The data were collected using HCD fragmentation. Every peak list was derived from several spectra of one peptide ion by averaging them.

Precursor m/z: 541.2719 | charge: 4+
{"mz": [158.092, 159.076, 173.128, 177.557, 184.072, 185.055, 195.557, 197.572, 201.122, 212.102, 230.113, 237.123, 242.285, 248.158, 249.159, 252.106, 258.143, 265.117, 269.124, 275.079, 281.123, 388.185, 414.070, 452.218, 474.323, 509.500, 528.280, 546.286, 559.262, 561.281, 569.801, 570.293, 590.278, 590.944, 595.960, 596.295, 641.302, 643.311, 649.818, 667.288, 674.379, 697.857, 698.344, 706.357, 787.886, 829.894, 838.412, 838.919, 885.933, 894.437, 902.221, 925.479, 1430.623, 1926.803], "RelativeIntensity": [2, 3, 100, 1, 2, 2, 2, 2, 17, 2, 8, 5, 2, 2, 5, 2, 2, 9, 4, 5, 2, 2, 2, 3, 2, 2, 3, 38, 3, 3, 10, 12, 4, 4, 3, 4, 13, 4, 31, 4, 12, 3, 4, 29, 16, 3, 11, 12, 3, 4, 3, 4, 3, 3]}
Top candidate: SLGTQTYIC[+57.0215]NVNHKPSNTK
Certainty: high, 99%
Intensity explained: 82%
Bonds covered: 11 of 18
Stretches of unproven order: S1-L2, T4-Q5, N10-V11, N12-H13, P15-N17, T18-K19
Fragment annotation:
- 173.13: a2
- 546.29: y5
- 649.82: y11^2+
- 706.36: y12^2+
- 201.12: b2
- 787.89: y13^2+
- 641.30: y11-NH3^2+
- 674.38: y6
- 838.92: y14^2+ isotope
- 570.29: y10^2+ isotope
- 838.41: y14^2+
- 569.80: y10^2+
- 265.12: internal-TY
- 230.11: internal-TQ
- 275.08: internal-C[+57.0215]N
- 237.12: internal-TY-CO
- 925.48: y8
- 159.08: internal-GT
- 561.28: y10-NH3^2+
- 829.89: y14-NH3^2+
- 528.28: y5-H2O
- 212.10: internal-TQ-H2O
- 252.11: internal-NH
- 388.19: internal-GTQT
- 248.16: y2
- 258.14: b3